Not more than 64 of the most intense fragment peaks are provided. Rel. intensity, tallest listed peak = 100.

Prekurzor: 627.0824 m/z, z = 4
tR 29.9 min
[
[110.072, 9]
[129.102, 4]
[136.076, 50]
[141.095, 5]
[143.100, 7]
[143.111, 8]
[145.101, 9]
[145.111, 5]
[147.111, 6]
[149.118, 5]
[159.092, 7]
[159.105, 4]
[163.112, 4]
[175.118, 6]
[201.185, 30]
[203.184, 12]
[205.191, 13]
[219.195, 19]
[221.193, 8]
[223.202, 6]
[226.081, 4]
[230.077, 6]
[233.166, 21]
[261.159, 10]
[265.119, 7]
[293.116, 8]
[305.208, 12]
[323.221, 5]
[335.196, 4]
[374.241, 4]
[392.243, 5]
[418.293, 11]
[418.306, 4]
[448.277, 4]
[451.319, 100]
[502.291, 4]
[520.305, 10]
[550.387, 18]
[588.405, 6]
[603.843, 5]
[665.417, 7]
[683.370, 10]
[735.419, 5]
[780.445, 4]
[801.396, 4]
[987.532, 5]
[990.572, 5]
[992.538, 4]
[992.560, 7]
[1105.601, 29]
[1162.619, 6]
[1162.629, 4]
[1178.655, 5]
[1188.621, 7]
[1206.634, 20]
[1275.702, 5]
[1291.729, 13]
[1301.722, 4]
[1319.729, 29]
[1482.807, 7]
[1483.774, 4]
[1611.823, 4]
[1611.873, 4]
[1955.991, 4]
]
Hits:
1. (itraq8)-LGLMRDDTIYENDDVK(itraq8) [0.99]
PTMs: an iTRAQ 8-plex tag on the N-terminus and an iTRAQ 8-plex tag on K16
Elemental formula: C94[13C]14H177N27[15N]2O36S
Precursor mass error: -1.5 ppm
Intensity explained: 51%
Bonds covered: 12 of 15
Protein: Cytochrome b-c1 complex subunit 7 (UQCRB, A0ABI7YQP3)
Residues: 30-45
Protein's organism: Felis catus
Peak annotations: 136.076 is imm Y | 230.077 is int ND | 265.119 is int YE-CO | 293.116 is int YE | 418.293 is b1 | 451.319 is y1 | 550.387 is y2 | 588.405 is b3 | 665.417 is y3 | 780.445 is y4 | 990.572 is b6 | 1105.601 is b7 | 1178.655 is a8 | 1188.621 is b8-H2O | 1206.634 is b8 | 1291.729 is a9 | 1301.722 is b9-H2O | 1319.729 is b9 | 1482.807 is b10 | 1611.823 is b11

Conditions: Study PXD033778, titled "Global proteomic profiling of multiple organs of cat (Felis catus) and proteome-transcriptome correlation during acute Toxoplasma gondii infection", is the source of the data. The sample derives from Felis catus. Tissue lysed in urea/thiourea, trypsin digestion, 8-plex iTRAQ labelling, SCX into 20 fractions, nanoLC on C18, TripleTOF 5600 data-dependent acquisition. Recorded for this sample: time: 7 days post-infection. Proteins were cut into peptides with trypsin. Acquisition instrument: TripleTOF 5600.